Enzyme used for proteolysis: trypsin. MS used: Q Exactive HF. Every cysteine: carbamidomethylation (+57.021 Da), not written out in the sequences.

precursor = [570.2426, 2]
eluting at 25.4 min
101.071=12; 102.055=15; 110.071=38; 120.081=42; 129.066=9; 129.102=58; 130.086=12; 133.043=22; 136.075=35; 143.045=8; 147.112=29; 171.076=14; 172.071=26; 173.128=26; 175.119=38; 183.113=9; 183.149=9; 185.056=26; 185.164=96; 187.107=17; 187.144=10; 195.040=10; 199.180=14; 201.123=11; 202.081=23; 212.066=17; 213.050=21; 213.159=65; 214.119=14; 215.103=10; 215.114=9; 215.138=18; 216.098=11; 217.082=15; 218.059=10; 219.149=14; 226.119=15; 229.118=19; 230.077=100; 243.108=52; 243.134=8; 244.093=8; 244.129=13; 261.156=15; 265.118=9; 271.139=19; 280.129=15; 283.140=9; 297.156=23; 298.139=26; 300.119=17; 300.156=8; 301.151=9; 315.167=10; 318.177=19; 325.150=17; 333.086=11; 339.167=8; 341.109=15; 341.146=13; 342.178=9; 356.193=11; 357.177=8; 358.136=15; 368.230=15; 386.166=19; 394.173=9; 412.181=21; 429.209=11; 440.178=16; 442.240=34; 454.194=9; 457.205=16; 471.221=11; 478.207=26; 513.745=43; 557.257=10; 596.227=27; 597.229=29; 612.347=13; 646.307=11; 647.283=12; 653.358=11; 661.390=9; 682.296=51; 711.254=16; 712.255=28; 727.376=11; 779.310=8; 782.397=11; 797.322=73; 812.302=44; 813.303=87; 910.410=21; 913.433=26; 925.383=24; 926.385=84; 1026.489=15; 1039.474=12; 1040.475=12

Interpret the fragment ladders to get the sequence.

Precursor m/z 570.2426 at 2+ works out to 1138.471 Da neutral mass.

The y series goes from the C-terminus, and its starting value is water plus a proton (19.018):
y1 147.112: +128.094 = K
y2 261.156: +114.044 = N
y3 318.177: +57.021 = G
y4 478.207: +160.030 = C(+57.02)
y6 682.296: +204.089 = a gap, perhaps F + G
y7 797.322: +115.026 = D
y8 910.410: +113.088 = L/I
Intact peptide (MH+) less the final y ion: 229.07 = a gap, perhaps D + N

Combined: [gap 229.07]LD[gap 204.089]CGNK. These steps give only the mass of each gap. Leu and Ile weigh the same, so both are written L.

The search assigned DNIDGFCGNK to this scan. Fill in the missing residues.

The gap of 229.07 is DN, calculated 229.070.
The gap of 204.089 is GF, calculated 204.090.
Whole peptide: calculated 1138.471 Da, measured 1138.471.

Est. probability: 0.99
Ion assignments: {"b2": 230.077, "y7": 797.322, "y1-H2O": 129.102, "y6": 682.296, "imm F": 120.081, "y1": 147.112, "y4": 478.207, "a2": 202.081, "imm C(cam)": 133.043, "b2-NH3": 213.050, "y8": 910.410, "y3": 318.177, "b2-H2O": 212.066, "b3-H2O": 325.150, "b4-H2O": 440.178, "y2": 261.156, "y2-NH3": 244.129, "y1-NH3": 130.086, "a3": 315.167, "y3-NH3": 301.151, "y7-H2O": 779.310}